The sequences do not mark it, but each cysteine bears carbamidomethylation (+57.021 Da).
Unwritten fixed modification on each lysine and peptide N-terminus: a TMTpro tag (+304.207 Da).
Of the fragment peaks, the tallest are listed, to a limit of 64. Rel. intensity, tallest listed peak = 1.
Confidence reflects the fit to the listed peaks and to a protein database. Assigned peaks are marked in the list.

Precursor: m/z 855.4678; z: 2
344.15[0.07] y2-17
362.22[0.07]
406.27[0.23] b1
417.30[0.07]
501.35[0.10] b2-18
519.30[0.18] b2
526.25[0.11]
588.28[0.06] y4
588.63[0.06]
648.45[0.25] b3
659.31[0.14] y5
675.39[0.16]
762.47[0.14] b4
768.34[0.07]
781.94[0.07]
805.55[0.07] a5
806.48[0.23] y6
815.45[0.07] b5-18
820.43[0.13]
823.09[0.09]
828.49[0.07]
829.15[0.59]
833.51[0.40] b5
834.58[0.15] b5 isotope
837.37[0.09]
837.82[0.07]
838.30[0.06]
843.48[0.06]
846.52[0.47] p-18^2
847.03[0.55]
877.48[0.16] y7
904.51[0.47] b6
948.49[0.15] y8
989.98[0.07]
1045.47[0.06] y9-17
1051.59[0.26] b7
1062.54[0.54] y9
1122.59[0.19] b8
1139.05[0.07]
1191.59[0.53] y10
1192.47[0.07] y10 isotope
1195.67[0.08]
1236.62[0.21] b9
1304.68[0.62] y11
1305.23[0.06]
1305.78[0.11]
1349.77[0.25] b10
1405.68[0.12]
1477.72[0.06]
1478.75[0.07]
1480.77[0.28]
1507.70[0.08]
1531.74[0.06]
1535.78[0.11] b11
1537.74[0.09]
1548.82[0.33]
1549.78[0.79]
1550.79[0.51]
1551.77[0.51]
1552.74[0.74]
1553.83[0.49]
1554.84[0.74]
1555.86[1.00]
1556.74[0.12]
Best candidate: TIENAAFANLWR - 99%
Mass error: -0.6 ppm
Cleavages seen: 11 of 11
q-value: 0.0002
Protein: GPP34 family phosphoprotein (KY5_7595c, A0A291QMC8)
Location: 186-197
Taxon: Streptomyces formicae
Measured neutral mass: 1708.921 Da
Stretches of unproven order: none

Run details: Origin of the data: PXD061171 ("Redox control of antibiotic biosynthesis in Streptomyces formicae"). The sample was obtained from Streptomyces formicae. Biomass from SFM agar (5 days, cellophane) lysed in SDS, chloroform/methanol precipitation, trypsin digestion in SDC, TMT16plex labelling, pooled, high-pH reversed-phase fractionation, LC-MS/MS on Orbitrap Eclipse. Recorded for this sample: material: whole-cell biomass; medium: SFM agar; time: 5 days growth. Cleaved with trypsin. Fragment spectra were generated by CID and measured on Orbitrap Eclipse. Fragment tolerance: 0.5 m/z.